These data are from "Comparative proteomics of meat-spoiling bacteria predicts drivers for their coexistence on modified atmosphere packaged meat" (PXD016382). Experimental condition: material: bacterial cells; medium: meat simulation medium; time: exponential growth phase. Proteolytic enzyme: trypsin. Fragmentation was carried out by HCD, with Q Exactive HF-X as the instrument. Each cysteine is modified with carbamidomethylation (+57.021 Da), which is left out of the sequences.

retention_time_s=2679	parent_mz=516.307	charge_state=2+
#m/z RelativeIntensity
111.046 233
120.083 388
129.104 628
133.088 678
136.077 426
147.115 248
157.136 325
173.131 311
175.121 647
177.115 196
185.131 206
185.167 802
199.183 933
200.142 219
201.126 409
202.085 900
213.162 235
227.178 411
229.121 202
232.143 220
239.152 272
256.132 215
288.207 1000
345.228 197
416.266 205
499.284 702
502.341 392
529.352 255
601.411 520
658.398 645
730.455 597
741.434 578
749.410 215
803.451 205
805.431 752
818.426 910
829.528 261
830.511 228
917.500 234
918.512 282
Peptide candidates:
- ILM(ox)EIQIR [firm]
Modifications: oxidation on M3; Cleavages seen: 7 of 7; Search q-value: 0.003; From protein: GTP pyrophosphokinase family protein (RAK27_07550, A0AAW9K8B3); Position in protein: 136-143; Organism: Carnobacterium maltaromaticum; Residues whose order the peaks leave open: none
Identified fragments: y2 (288.207) | a2 (199.183) | y6 (805.431) | y1 (175.121) | y5 (658.398) | y6-CH4SO (741.434) | b2 (227.178) | y7 (918.512) | y4 (529.352) | y3 (416.266)